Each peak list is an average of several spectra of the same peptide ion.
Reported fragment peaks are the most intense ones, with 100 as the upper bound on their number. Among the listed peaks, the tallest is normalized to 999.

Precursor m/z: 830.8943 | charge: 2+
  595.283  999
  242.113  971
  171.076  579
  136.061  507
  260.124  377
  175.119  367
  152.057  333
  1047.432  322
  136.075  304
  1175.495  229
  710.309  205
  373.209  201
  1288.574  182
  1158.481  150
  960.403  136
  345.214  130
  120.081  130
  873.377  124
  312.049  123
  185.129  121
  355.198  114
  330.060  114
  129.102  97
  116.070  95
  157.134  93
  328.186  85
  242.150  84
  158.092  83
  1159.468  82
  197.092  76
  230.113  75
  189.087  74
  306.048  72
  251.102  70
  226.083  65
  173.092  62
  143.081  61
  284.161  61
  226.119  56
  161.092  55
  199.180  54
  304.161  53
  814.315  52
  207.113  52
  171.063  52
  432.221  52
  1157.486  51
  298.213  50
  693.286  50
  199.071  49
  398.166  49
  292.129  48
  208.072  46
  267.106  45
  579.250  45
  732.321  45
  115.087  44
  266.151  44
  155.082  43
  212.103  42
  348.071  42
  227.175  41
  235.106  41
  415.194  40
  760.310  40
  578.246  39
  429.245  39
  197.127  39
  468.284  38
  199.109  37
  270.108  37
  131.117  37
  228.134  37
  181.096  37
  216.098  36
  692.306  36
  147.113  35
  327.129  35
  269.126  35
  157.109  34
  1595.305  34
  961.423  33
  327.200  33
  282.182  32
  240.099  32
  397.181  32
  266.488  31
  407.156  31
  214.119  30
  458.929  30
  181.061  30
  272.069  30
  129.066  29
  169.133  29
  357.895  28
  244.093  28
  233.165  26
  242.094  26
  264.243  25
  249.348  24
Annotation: 175.119 -> y1 +R, 304.161 -> y2 +E, 432.221 -> y3 +Q, 595.283 -> y4 +Y, 710.309 -> y5 +N[Deamidated], 873.377 -> y6 +Y, 960.403 -> y7 +S, 1047.432 -> y8 +S, 1175.495 -> y9 +Q, 1288.574 -> y10 +L, 189.087 -> b2 +ST, 260.124 -> b3 +A, 373.209 -> b4 +L, 157.109 -> y1-18, 158.092 -> y1-17, 415.194 -> y3-17, 692.306 -> y5-18, 693.286 -> y5-17, 1157.486 -> y9-18, 1158.481 -> y9-17, 579.250 -> y9-18^2+, 171.076 -> b2-18, 242.113 -> b3-18, 355.198 -> b4-18, 468.284 -> b5-18, 161.092 -> a2, 345.214 -> a4, 155.082 -> int TA-18, 157.134 -> int AL-28, 173.092 -> int TA, 185.129 -> int AL, 199.180 -> int LL-28, 216.098 -> int QS, 227.175 -> int LL, 242.150 -> int LQ, 251.102 -> int SY, 292.129 -> int YQ, 298.213 -> int ALL, 407.156 -> int N[Deamidated]YQ, 136.075 -> Imm-Y, 1159.468 -> y9-17 isotope
Sequence: STALLQSSYN[Deamidated]YQER
Assignment confidence: near certain
Modifications: deamidation on N10 | Formula: C71H109N19O27 | Monoisotopic mass: 1659.7740 Da | Share of listed intensity explained: 66% | Bond coverage: 12 of 13 | Protein: Thymidine kinase (tdk, P23331) | Residues whose order the peaks leave open: S1-T2

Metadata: Biological source: Escherichia coli. Spectra were acquired by HCD fragmentation.